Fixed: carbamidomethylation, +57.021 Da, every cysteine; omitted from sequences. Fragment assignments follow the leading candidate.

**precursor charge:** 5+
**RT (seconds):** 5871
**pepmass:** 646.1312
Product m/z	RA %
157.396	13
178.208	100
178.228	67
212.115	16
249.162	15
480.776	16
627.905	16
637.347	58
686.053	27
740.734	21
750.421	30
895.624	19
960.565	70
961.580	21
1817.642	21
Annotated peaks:
637.35,y5
750.42,y6 +L
960.57,y8 +PL
480.78,y8++
686.05,y16+++
249.16,a2
Suggested sequence: YLDQMEDLYEDFHIVK[+114.0429]LPLLPHEVR (prob. 60%)

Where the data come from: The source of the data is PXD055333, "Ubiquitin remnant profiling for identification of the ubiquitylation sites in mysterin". Organism(s): Homo sapiens. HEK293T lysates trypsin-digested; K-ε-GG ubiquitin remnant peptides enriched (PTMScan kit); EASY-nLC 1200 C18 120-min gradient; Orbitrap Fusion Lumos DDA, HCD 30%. The sample: strain: HEK293T; material: cells; genotype: mysterin wild type overexpression; extract: K-ε-GG ubiquitin remnant peptide enrichment. Digestion: trypsin. The instrument was Orbitrap Fusion Lumos, and the fragmentation method was HCD.